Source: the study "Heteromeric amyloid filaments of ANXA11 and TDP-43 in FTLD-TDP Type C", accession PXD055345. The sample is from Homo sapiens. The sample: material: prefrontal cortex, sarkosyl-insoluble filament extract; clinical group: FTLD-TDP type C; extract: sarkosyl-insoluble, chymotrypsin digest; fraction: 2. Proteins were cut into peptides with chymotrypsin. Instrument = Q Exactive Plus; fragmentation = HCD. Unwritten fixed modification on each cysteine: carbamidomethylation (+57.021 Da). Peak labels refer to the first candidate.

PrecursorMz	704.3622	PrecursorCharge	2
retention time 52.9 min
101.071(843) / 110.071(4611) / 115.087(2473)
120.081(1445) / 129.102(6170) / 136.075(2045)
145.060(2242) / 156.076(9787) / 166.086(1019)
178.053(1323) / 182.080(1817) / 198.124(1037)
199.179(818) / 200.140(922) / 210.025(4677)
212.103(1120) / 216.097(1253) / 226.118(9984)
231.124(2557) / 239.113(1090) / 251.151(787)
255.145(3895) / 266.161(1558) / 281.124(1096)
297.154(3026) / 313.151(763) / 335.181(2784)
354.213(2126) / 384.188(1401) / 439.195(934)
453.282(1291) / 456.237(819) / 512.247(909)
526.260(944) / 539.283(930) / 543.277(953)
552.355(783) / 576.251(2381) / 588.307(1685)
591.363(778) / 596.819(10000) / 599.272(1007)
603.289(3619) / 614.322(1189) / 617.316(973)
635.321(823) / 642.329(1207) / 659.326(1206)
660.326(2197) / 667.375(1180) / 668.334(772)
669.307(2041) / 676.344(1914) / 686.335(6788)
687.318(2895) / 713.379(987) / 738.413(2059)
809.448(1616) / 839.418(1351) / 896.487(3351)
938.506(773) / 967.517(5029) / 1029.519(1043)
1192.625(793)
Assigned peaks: {"101.071": "imm. Q", "110.071": "imm. H", "145.060": "b(2)+", "156.076": "y(1)+", "216.097": "b(3)+", "226.118": "int. GAP", "255.145": "y(2)+", "297.154": "int. APQ", "313.151": "b(4)+", "354.213": "y(3)+", "384.188": "int. PQAS", "453.282": "y(4)+", "512.247": "b(6)+", "526.260": "int. PQASAA", "539.283": "y(11)-H2O++", "552.355": "y(5)+", "588.307": "y(12)-NH3++", "596.819": "y(12)++", "599.272": "b(7)+", "667.375": "y(6)+", "738.413": "y(7)+", "809.448": "y(8)+", "896.487": "y(9)+", "967.517": "y(10)+", "1192.625": "y(12)+"}
Sequence: SGAPQASAADVVVVH, confident
Mods: none | Formula: C60H98N18O21 | Theoretical neutral mass: 1406.7154 Da | Precursor mass error: -3.9 ppm | Bonds covered: 13 of 14 | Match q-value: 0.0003 | Organism: Homo sapiens | Peptide ends: one end was not made by the enzyme | Stretches of unproven order: S1-G2